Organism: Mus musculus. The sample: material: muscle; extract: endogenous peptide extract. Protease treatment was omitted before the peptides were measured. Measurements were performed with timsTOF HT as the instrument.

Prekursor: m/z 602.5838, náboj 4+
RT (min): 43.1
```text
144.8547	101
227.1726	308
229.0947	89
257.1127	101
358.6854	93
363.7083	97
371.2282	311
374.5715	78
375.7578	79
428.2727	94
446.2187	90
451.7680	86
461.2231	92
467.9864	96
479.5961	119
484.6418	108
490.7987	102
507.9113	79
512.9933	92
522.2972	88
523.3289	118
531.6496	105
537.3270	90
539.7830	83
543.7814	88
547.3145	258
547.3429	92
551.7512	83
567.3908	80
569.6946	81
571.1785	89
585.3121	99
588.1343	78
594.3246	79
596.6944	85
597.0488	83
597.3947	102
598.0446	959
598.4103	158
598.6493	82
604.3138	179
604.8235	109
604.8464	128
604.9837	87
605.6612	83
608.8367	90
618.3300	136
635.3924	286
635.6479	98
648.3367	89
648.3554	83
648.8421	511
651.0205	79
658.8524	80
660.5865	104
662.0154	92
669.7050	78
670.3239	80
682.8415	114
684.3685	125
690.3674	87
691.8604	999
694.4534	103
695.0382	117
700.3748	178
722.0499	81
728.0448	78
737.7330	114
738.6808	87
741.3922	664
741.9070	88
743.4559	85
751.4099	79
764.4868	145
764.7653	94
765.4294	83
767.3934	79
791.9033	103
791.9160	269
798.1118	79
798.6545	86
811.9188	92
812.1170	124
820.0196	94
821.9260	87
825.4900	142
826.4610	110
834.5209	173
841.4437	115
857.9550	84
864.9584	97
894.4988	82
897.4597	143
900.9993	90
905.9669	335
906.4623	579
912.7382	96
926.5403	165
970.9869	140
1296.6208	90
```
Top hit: LLLKEPMTVSSDQMAKLRSLF
Reliability: high
Modifications: none; Mass error: +1.9 ppm; Explained intensity: 41%; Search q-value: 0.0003; Neutral mass: 2406.306 Da; Stretches of unproven order: L3-E5, Q13-M14, A15-K16, R18-F21
Peak assignments: 227.17 [b2], 371.23 [int LKE], 522.30 [y4], 547.31 [y9++], 597.39 [b5], 604.31 [y16+++], 604.82 [y10++], 635.39 [y5], 648.34 [y11++], 648.84 [b12-H2O++], 682.84 [y12-H2O++], 691.86 [y12++], 694.45 [b6], 741.39 [y13++], 791.92 [y14++], 825.49 [b7], 834.52 [y7], 897.46 [y16-NH3++], 905.97 [y16++], 906.46 [y16++ isotope], 926.54 [b8]